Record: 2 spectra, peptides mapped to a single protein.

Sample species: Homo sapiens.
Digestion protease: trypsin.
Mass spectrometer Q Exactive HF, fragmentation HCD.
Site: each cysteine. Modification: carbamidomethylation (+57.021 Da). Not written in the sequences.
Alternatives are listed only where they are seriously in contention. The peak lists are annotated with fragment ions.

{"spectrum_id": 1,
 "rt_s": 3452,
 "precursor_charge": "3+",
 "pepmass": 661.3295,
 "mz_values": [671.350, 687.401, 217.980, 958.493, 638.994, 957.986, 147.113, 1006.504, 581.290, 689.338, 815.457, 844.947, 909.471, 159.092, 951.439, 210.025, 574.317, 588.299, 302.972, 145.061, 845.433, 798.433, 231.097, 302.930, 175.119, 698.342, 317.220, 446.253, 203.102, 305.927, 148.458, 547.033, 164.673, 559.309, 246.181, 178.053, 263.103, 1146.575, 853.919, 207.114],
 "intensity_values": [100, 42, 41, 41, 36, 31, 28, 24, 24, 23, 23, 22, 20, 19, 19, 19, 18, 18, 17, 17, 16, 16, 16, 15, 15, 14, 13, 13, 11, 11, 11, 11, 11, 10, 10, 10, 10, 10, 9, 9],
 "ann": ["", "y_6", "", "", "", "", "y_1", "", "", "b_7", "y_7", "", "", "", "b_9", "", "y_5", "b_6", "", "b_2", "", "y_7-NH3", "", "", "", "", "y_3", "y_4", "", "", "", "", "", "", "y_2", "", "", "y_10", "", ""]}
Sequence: SGDSKITFDSEQLQEAVK
How sure: near certain
Not ruled out: none

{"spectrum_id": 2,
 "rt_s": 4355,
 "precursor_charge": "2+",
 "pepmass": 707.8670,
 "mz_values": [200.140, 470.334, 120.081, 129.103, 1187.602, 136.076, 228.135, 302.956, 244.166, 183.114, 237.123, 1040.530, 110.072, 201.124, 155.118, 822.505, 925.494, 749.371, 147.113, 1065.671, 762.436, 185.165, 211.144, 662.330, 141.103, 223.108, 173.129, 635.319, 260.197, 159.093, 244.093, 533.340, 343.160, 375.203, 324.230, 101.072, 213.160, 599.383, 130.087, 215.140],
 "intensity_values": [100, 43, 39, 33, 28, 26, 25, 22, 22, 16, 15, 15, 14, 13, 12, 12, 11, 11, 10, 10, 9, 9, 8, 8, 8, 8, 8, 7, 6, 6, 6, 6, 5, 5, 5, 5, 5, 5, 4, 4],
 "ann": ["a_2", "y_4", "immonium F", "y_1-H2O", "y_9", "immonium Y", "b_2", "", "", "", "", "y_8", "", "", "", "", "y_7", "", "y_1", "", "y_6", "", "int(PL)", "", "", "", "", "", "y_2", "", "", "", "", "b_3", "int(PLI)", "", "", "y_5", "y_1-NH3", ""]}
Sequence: NIFDYYEPLIK
How sure: near certain
Not ruled out: none

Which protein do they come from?
DBF4-type zinc finger-containing protein 2 (ZDBF2, Q9HCK1).